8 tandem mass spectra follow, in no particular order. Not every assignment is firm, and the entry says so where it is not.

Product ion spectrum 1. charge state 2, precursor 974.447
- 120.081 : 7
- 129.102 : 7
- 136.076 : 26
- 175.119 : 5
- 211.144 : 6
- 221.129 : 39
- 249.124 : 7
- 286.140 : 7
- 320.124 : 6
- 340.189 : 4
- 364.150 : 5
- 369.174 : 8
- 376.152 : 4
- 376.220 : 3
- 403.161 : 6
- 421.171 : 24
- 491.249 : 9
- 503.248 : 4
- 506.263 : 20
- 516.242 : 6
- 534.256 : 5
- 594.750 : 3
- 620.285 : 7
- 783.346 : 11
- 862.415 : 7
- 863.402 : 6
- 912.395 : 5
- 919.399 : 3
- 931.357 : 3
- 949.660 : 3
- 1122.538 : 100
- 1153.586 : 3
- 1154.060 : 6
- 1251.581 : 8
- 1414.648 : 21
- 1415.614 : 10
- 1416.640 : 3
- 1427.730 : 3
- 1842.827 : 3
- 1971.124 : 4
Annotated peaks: 376.220 [y4+] | 491.249 [y5+] | 620.285 [y6+] | 783.346 [y7+] | 912.395 [y8+] | 1122.538 [y10+] | 1251.581 [y11+] | 1414.648 [y12+] | 249.124 [b2+] | 364.150 [b3+] | 421.171 [b4+] | 534.256 [b5+] | 129.102 [y1-H2O+] | 403.161 [b4-H2O+] | 516.242 [b5-H2O+] | 221.129 [a2+] | 506.263 [a5+] | 211.144 [int PL] | 286.140 [int N[Deamidated]GI] | 320.124 [int FN[Deamidated]G] | 340.189 [int EPL] | 503.248 [int IYEP] | 120.081 [immonium F] | 136.076 [immonium Y]
Sequences that fit: {"TFN[Deamidated]GIYEPLEYEDATGK": "99%"}

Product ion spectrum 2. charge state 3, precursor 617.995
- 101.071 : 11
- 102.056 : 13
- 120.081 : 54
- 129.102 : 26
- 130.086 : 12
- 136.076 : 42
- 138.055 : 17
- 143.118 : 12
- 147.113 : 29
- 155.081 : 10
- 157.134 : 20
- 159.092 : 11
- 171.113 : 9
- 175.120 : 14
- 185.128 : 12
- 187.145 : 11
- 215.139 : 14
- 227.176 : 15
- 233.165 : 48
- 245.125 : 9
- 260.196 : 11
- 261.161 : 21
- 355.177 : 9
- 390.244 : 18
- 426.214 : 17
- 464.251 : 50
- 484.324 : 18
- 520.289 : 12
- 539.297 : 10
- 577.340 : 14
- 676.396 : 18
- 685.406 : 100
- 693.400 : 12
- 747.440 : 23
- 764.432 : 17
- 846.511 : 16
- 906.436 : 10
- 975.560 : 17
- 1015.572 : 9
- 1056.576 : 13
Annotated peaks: 147.113 [y1+] | 260.196 [y2+] | 685.406 [y6+] | 1056.576 [y11+] | 129.102 [y1-H2O+] | 130.086 [y1-NH3+] | 520.289 [y11-NH3++] | 355.177 [int PAW] | 426.214 [int PAWA] | 539.297 [int PAWAL] | 120.081 [immonium F] | 159.092 [immonium W]
Sequences that fit: {"SSTTFVATGGGSLPAWALK selected as M+1": "60%"}

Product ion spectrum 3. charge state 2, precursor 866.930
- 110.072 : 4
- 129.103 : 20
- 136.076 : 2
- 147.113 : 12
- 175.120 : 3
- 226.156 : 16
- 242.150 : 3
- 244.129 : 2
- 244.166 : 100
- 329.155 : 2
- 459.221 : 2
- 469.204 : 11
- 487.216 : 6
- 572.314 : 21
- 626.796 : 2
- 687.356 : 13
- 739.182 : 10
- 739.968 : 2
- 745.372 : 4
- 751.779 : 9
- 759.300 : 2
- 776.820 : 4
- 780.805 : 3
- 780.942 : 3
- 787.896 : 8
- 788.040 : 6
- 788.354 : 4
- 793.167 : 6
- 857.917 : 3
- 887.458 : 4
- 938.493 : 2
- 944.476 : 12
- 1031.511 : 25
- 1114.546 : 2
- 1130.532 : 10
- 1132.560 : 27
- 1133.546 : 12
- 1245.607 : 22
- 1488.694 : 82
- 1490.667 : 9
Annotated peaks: 147.113 [y1+] | 244.166 [y2+] | 572.314 [y5+] | 887.458 [y8+] | 944.476 [y9+] | 1031.511 [y10+] | 1132.560 [y11+] | 687.356 [y14++] | 244.129 [b3+] | 487.216 [b6+] | 1488.694 [b16+] | 129.103 [y1-H2O+] | 226.156 [y2-H2O+] | 1114.546 [y11-H2O+] | 469.204 [b6-H2O+] | 459.221 [a6+] | 857.917 [prec-NH3++] | 242.150 [int GAL] | 329.155 [int DGR]
Sequences that fit: {"SGVDGALTSGTVDGRDPK selected as M+1": "99%"}

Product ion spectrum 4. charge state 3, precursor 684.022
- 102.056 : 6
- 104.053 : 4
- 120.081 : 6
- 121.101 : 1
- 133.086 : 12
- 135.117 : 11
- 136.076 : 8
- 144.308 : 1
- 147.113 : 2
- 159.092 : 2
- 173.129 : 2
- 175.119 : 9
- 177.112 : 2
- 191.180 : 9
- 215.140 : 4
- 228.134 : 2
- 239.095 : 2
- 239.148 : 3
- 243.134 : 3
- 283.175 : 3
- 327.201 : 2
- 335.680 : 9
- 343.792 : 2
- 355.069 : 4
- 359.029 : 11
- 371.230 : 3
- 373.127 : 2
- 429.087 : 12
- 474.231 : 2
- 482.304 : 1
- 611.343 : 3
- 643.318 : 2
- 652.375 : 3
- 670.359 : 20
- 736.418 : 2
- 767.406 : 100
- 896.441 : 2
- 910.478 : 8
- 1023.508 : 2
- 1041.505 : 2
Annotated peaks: 474.231 [y4+] | 670.359 [y6+] | 335.680 [y6++] | 767.406 [y7+] | 896.441 [y8+] | 482.304 [b5+] | 611.343 [b6+] | 910.478 [b9+] | 1023.508 [b10-H2O+] | 228.134 [a3+] | 215.140 [int TL] | 243.134 [int LE] | 102.056 [immonium E] | 104.053 [immonium M]
Sequences that fit: {"GPTLLEALDMLEPPVRPSD": "90%"}

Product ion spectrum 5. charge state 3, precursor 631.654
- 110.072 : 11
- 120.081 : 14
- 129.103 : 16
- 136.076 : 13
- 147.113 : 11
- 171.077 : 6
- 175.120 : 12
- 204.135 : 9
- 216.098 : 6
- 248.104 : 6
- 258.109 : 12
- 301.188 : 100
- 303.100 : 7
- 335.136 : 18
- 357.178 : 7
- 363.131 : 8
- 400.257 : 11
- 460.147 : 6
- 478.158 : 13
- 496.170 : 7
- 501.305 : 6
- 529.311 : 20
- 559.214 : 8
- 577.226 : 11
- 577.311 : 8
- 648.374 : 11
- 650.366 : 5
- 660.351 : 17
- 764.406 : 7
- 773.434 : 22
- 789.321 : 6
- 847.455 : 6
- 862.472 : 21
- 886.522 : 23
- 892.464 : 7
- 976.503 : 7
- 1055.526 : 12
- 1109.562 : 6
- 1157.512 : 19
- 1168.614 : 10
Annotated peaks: 175.120 [y1+] | 650.366 [y5+] | 764.406 [y6+] | 892.464 [y7+] | 1055.526 [y8+] | 1168.614 [y9+] | 216.098 [b2+] | 110.072 [immonium H] | 120.081 [immonium F] | 136.076 [immonium Y]
Sequences that fit: {"TNDAALHLYQNTLNFR selected as M+2": "90%"}

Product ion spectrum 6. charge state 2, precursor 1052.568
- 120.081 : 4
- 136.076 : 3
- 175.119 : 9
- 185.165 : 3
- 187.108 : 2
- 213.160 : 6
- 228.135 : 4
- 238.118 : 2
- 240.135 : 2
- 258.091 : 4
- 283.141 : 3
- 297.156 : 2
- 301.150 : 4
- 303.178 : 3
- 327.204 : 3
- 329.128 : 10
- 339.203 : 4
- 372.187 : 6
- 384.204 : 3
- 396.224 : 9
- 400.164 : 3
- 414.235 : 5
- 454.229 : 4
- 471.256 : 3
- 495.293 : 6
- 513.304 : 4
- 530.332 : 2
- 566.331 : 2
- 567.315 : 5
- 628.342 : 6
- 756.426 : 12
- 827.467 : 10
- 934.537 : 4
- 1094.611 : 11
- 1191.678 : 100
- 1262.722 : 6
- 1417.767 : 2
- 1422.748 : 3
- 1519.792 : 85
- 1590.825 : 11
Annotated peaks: 175.119 [y1+] | 530.332 [y4+] | 756.426 [y6+] | 827.467 [y7+] | 1094.611 [y10+] | 1191.678 [y11+] | 1262.722 [y12+] | 1422.748 [y13+] | 1519.792 [y14+] | 1590.825 [y15+] | 213.160 [b2+] | 327.204 [b3+] | 414.235 [b4+] | 513.304 [b5+] | 396.224 [b4-H2O+] | 495.293 [b5-H2O+] | 566.331 [b6-H2O+] | 567.315 [b6-NH3+] | 185.165 [a2+] | 187.108 [int SV] | 228.135 [int LN] | 258.091 [int PC[Carbamidomethyl]] | 283.141 [int NSV-H2O] | 301.150 [int NSV] | 329.128 [int APC[Carbamidomethyl]] | 339.203 [int PGIA] | 372.187 [int NSVA] | 400.164 [int APC[Carbamidomethyl]A]
Sequences that fit: {"VLNSVAPC[Carbamidomethyl]APPGIAPELLER selected as M+1": "99%"}

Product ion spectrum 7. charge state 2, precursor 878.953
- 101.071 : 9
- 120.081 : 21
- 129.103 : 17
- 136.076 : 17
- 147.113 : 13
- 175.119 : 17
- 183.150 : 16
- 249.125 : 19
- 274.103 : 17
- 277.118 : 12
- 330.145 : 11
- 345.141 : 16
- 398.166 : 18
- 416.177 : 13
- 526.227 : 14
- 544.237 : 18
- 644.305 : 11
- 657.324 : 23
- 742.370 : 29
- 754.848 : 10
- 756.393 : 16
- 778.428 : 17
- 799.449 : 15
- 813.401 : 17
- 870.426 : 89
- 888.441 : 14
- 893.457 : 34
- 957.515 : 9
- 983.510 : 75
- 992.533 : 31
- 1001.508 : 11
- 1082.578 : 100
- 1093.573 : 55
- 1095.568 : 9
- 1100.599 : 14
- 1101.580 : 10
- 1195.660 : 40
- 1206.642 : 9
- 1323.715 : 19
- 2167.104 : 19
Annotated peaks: 147.113 [y1+] | 778.428 [y8+] | 893.457 [y9+] | 992.533 [y10+] | 1093.573 [y11+] | 277.118 [b2+] | 129.103 [y1-H2O+] | 330.145 [b3-H2O+] | 644.305 [b6-H2O+] | 249.125 [a2+] | 120.081 [immonium F]
Sequences that fit: {"EFASNLTVDSSSGSLLK selected as M+2": "90%"}

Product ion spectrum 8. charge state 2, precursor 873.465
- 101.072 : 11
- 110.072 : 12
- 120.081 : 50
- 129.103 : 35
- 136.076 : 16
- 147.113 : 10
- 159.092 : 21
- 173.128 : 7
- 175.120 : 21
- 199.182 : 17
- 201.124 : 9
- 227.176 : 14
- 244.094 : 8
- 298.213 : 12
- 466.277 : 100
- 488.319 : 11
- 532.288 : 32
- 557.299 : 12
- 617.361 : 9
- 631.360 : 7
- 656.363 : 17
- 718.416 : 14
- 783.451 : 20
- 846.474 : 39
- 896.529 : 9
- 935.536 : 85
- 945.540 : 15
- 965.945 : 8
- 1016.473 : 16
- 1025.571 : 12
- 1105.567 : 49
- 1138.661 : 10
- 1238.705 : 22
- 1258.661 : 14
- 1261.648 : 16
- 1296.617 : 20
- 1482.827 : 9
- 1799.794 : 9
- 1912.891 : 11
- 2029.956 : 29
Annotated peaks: 175.120 [y1+] | 466.277 [y4+] | 783.451 [y7+] | 896.529 [y8+] | 1025.571 [y9+] | 1138.661 [y10+] | 120.081 [immonium F] | 136.076 [immonium Y]
Sequences that fit: {"SYEEVLELFAVPPPR": "70%"}

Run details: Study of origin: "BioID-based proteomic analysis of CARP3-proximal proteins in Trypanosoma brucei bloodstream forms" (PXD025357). The sample under study is from Trypanosoma brucei. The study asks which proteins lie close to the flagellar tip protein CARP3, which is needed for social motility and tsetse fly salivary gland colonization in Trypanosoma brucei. Protease: trypsin. MS/MS acquired on Q Exactive. Processing: isotope clusters collapsed and converted to charge 1; other peaks left as measured.